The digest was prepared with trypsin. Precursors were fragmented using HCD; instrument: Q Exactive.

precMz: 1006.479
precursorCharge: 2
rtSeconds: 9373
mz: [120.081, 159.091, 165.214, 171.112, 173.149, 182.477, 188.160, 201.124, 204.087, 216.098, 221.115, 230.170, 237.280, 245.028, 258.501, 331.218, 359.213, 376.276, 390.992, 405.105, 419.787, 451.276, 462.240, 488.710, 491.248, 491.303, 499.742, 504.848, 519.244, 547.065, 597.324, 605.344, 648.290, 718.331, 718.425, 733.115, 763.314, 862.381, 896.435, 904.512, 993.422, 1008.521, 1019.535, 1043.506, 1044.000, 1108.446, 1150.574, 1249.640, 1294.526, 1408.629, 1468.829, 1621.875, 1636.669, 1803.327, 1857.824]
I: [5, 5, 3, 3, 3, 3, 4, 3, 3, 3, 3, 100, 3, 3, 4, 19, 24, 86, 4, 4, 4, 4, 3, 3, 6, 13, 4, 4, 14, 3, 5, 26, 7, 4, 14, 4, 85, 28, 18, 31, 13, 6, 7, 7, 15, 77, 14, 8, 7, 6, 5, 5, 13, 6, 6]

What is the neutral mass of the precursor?
Taking the proton mass 1.00728 off the m/z and then multiplying by 2 gives 2010.943 Da.

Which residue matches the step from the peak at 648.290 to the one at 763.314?
With a residue mass of 115.027, aspartate (D) matches the gap of 115.024.

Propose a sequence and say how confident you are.
(tmt)-EC(cam)EDVMDWINDK(tmt)
Confidence in the match: high, 99%

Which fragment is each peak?
376.28 y1 | 491.30 y2 | 605.34 y3 | 718.43 y4 | 904.51 y5 | 1019.54 y6 | 1150.57 y7 | 1249.64 y8 | 359.21 b1 | 519.24 b2 | 648.29 b3 | 763.31 b4 | 862.38 b5 | 993.42 b6 | 1108.45 b7 | 1294.53 b8 | 1636.67 b11 | 331.22 a1 | 491.25 a2 | 405.11 int. C(cam)ED | 159.09 imm. W | 230.17 whole tag

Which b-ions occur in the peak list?
b1, b2, b3, b4, b5, b6, b7, b8 and b11.